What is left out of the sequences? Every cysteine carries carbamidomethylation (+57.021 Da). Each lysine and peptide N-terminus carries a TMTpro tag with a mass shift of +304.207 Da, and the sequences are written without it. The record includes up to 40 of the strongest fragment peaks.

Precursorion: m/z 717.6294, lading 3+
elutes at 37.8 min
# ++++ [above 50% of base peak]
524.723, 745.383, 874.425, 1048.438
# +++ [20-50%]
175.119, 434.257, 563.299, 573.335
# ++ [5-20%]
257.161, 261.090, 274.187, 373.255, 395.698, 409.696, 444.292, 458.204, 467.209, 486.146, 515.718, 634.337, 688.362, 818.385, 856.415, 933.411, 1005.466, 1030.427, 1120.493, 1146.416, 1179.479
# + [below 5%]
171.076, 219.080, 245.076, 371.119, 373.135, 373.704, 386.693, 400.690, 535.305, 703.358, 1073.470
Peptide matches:
1. EEAS(+79.97)DDDMEGDEAVVR (confidence 0.99)
Calculated monoisotopic mass: 2149.8683 Da
Precursor error: -0.9 ppm
Intensity explained: 77%
Taxon: Homo sapiens
Residues whose order the peaks leave open: S4-D6
Peaks accounted for:
175.119 → y1
245.076 → int. DE
257.161 → y2-NH3
261.090 → int. ME
274.187 → y2
373.135 → int. GDEA
373.255 → y3
434.257 → b1
444.292 → y4
535.305 → a2
563.299 → b2
573.335 → y5
634.337 → b3
688.362 → y6
703.358 → b4-H3PO4
745.383 → y7
818.385 → b5-H3PO4
856.415 → y8-H2O
874.425 → y8
933.411 → b6-H3PO4
1005.466 → y9
1048.438 → b7-H3PO4
1120.493 → y10
1146.416 → b7
1179.479 → b8-H3PO4

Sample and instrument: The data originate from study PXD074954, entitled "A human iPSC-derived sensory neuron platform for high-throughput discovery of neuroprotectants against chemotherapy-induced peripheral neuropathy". Species sampled: Homo sapiens. Sample conditions: run type: fraction series; extract: Fe-NTA phosphopeptide enrichment; fraction: 5. Cleavage enzyme: trypsin. For these measurements the instrument was Orbitrap Ascend and fragmentation was done by HCD.